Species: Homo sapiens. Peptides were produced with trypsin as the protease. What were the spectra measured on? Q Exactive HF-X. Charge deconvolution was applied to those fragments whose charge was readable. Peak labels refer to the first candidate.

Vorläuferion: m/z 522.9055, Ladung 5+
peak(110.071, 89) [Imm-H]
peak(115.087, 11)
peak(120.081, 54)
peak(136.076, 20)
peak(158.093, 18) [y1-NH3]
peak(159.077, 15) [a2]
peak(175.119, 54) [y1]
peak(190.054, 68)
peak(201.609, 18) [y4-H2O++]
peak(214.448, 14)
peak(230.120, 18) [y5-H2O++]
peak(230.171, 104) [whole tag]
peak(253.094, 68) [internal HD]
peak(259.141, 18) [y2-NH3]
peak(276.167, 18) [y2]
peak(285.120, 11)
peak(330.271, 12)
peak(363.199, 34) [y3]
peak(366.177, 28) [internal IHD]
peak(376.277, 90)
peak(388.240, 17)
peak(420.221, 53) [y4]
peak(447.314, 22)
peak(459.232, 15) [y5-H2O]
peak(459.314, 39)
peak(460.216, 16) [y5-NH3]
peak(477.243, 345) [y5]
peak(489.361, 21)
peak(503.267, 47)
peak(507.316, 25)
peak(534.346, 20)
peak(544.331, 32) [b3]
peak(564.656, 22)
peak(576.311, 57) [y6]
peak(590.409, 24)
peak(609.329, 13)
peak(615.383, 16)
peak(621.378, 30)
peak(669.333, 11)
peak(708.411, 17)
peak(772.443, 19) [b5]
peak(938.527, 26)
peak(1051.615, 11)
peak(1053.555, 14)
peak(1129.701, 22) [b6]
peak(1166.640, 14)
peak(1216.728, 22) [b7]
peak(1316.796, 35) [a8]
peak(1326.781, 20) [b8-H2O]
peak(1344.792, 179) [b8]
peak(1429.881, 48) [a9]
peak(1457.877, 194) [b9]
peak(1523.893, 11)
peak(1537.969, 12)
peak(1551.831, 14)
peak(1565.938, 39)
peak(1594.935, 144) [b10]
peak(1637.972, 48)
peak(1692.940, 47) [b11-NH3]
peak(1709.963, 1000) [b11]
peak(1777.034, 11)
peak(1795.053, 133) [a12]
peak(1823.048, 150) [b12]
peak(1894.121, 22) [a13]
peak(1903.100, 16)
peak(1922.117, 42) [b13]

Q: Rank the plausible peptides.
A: DAK[TMT6plex]LDK[TMT6plex]SQIHDIVLVGGSTR
Estimated confidence: very high, 99%

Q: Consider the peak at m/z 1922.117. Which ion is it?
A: The peak at m/z 1922.117 is assigned to b13, which represents the first 13 residues (DAKLDKSQIHDIV), charge 1+.

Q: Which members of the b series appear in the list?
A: b3, b5, b6, b7, b8, b9, b10, b11, b12 and b13.

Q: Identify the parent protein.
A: Heat shock cognate 71 kDa protein (HSPA8, P11142), residues 323 to 342.

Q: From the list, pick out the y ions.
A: y1, y2, y3, y4, y5 and y6.